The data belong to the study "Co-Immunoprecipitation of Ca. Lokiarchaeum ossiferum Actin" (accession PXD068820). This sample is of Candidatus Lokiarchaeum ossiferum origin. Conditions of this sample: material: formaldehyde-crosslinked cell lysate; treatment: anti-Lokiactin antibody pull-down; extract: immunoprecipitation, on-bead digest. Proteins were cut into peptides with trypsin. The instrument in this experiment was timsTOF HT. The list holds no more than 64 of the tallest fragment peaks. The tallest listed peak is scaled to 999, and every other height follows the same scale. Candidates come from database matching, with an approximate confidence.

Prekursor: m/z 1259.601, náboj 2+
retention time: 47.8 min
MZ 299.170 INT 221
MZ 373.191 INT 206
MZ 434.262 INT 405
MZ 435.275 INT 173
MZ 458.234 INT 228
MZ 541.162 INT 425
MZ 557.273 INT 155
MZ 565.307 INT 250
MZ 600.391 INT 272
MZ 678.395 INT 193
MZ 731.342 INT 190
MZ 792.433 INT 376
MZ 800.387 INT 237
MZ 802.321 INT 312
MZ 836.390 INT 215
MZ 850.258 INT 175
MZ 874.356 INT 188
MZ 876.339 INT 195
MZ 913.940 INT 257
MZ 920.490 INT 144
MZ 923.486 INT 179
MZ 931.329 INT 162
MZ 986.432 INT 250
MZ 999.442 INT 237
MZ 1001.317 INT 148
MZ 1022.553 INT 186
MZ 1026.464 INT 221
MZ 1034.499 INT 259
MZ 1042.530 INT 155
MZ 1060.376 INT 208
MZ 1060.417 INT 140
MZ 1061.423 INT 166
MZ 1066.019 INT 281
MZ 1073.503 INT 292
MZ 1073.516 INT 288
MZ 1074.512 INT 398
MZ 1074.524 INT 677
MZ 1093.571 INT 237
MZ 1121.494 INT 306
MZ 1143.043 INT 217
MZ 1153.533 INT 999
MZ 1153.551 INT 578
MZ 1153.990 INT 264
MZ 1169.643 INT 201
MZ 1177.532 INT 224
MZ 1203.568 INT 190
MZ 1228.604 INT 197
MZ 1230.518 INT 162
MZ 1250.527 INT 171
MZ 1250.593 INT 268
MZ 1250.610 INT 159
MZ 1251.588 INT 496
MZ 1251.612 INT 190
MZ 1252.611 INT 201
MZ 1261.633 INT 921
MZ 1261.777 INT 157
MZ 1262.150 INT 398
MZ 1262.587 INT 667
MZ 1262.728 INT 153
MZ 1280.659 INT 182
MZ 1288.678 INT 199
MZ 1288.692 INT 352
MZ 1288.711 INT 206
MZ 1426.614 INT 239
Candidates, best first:
* IVC[+57.0215]PDC[+57.0215]EGELGPVATQNLMVTSK	very high, 99%
PTMs: carbamidomethylation on C3 and carbamidomethylation on C6
Formula: C105H176N28O37S3
Calculated monoisotopic mass: 2517.1913 Da
Share of listed intensity explained: 24%
Bond coverage: 10 of 22
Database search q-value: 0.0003
Observed mass: 2517.187 Da
Order not shown by the fragments: I1-V2, P4-E7, G8-E9, L10-G11, P12-T15, V20-K23
Assignments:
MZ 299.170 INT 221 = ?
MZ 373.191 INT 206 = b_3
MZ 434.262 INT 405 = y_4
MZ 435.275 INT 173 = ?
MZ 458.234 INT 228 = ?
MZ 541.162 INT 425 = ?
MZ 557.273 INT 155 = ?
MZ 565.307 INT 250 = y_5
MZ 600.391 INT 272 = ?
MZ 678.395 INT 193 = y_6
MZ 731.342 INT 190 = ?
MZ 792.433 INT 376 = y_7
MZ 800.387 INT 237 = ?
MZ 802.321 INT 312 = ?
MZ 836.390 INT 215 = ?
MZ 850.258 INT 175 = ?
MZ 874.356 INT 188 = b_7
MZ 876.339 INT 195 = ?
MZ 913.940 INT 257 = ?
MZ 920.490 INT 144 = y_8
MZ 923.486 INT 179 = ?
MZ 931.329 INT 162 = ?
MZ 986.432 INT 250 = ?
MZ 999.442 INT 237 = ?
MZ 1001.317 INT 148 = ?
MZ 1022.553 INT 186 = ?
MZ 1026.464 INT 221 = ?
MZ 1034.499 INT 259 = ?
MZ 1042.530 INT 155 = ?
MZ 1060.376 INT 208 = ?
MZ 1060.417 INT 140 = b_9
MZ 1061.423 INT 166 = b_9 iso1
MZ 1066.019 INT 281 = ?
MZ 1073.503 INT 292 = ?
MZ 1073.516 INT 288 = y_20(2+)
MZ 1074.512 INT 398 = ?
MZ 1074.524 INT 677 = ?
MZ 1093.571 INT 237 = ?
MZ 1121.494 INT 306 = ?
MZ 1143.043 INT 217 = ?
MZ 1153.533 INT 999 = y_21(2+)
MZ 1153.551 INT 578 = ?
MZ 1153.990 INT 264 = ?
MZ 1169.643 INT 201 = ?
MZ 1177.532 INT 224 = ?
MZ 1203.568 INT 190 = ?
MZ 1228.604 INT 197 = ?
MZ 1230.518 INT 162 = b_11
MZ 1250.527 INT 171 = ?
MZ 1250.593 INT 268 = prec-H2O(2+)
MZ 1250.610 INT 159 = ?
MZ 1251.588 INT 496 = ?
MZ 1251.612 INT 190 = ?
MZ 1252.611 INT 201 = ?
MZ 1261.633 INT 921 = ?
MZ 1261.777 INT 157 = ?
MZ 1262.150 INT 398 = ?
MZ 1262.587 INT 667 = ?
MZ 1262.728 INT 153 = ?
MZ 1280.659 INT 182 = ?
MZ 1288.678 INT 199 = ?
MZ 1288.692 INT 352 = y_12
MZ 1288.711 INT 206 = ?
MZ 1426.614 INT 239 = ?